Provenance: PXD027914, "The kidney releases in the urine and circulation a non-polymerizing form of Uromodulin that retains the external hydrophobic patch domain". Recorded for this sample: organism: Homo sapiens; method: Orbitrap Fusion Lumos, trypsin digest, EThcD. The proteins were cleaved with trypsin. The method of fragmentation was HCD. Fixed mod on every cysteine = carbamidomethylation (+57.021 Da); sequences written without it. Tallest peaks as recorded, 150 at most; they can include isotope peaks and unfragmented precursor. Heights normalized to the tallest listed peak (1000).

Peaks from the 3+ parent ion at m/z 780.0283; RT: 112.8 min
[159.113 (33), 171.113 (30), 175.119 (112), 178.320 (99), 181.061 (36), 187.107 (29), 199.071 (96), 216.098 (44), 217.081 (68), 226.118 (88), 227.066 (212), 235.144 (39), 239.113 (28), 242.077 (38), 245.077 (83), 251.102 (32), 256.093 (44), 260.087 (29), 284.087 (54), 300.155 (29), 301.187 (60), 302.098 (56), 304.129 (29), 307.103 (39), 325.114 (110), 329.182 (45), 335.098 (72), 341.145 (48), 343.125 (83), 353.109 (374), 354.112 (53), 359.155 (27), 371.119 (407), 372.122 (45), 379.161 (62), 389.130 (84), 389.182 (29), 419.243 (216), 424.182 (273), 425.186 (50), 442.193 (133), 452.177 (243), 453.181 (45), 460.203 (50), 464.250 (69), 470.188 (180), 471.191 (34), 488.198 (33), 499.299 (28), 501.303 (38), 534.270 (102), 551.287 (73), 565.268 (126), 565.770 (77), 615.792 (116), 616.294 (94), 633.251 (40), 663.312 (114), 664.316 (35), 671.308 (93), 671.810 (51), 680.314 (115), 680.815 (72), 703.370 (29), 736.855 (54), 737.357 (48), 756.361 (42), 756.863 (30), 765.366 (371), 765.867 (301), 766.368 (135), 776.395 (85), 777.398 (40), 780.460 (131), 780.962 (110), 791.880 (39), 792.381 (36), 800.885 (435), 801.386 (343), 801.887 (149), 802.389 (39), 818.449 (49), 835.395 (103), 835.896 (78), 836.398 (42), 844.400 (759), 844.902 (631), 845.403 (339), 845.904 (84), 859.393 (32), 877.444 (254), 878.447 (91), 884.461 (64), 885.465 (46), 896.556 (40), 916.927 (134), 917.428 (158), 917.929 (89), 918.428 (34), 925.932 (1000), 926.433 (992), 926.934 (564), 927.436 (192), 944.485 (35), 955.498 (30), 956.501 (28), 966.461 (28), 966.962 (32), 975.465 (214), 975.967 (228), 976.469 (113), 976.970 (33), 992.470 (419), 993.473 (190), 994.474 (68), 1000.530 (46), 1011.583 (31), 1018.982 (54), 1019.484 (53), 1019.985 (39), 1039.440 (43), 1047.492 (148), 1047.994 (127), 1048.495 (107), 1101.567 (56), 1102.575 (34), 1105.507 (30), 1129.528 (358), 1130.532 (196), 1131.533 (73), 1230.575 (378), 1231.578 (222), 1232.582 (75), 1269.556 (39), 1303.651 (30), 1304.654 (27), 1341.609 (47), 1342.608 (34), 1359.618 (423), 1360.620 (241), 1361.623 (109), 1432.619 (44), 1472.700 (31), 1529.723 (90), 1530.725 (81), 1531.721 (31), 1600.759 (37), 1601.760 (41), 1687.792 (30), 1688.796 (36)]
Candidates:
1) EDGSVYSAGIETHDTIEDMLR, probability 90%
Mods: none
Chemical formula: C97H152N26O39S
Monoisotopic mass: 2337.0431 Da
Error: +8.5 ppm
Matched intensity: 82%
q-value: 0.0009
Neutral mass: 2337.063 Da
Assignments: int. SV-28 159.11, int. GI 171.11, y_1 175.12, int. SV 187.11, int. SAG 216.10, a_2 217.08, b_2-18 227.07, int. TH 239.11, int. DGS-18 242.08, b_2 245.08, int. YS 251.10, int. DGS 260.09, b_3-18 284.09, int. GIE 300.16, b_3 302.10, int. SAGI 329.18, int. DGSV 359.16, b_4-18 371.12, b_4-18+i 372.12, int. YSAG 379.16, b_4 389.13, y_3 419.24, a_5 460.20, b_5-18 470.19, b_5-18+i 471.19, b_5 488.20, y_4 534.27, y_9(2+) 565.27, y_9(2+)+i 565.77, y_10(2+) 615.79, y_10(2+)+i 616.29, b_6-18 633.25, y_5 663.31, y_5+i 664.32, y_11-18(2+) 671.31, y_11-18(2+)+i 671.81, y_11(2+) 680.31, y_11(2+)+i 680.82, y_12(2+) 736.86, y_12(2+)+i 737.36, y_13-18(2+) 756.36, y_13-18(2+)+i 756.86, y_13(2+) 765.37, y_13(2+)+i 765.87, y_13(2+)+2i 766.37, y_6 776.40, y_6+i 777.40, y_14-18(2+) 791.88, y_14-18(2+)+i 792.38, y_14(2+) 800.89, y_14(2+)+i 801.39, y_14(2+)+2i 801.89, y_14(2+)+3i 802.39, y_15-18(2+) 835.40, y_15-18(2+)+i 835.90, y_15-18(2+)+2i 836.40, y_15(2+) 844.40, y_15(2+)+i 844.90, y_15(2+)+2i 845.40, y_15(2+)+3i 845.90, y_7 877.44, y_7+i 878.45, y_16-18(2+) 916.93, y_16-18(2+)+i 917.43, y_16-18(2+)+2i 917.93, y_16-18(2+)+3i 918.43, y_16(2+) 925.93, y_16(2+)+i 926.43, y_16(2+)+2i 926.93, y_16(2+)+3i 927.44, y_17-18(2+) 966.46, y_17-18(2+)+i 966.96, y_17(2+) 975.47, y_17(2+)+i 975.97, y_17(2+)+2i 976.47, y_17(2+)+3i 976.97, y_8 992.47, y_8+i 993.47, y_8+2i 994.47, y_18(2+) 1018.98, y_18(2+)+i 1019.48, y_18(2+)+2i 1019.99, y_19(2+) 1047.49, y_19(2+)+i 1047.99, y_19(2+)+2i 1048.50, y_9 1129.53, y_9+i 1130.53, y_9+2i 1131.53, y_10 1230.58, y_10+i 1231.58, y_10+2i 1232.58, y_11-18 1341.61, y_11-18+i 1342.61, y_11 1359.62, y_11+i 1360.62, y_11+2i 1361.62, y_12 1472.70, y_13 1529.72, y_13+i 1530.73, y_13+2i 1531.72, y_14 1600.76, y_14+i 1601.76, y_15 1687.79, y_15+i 1688.80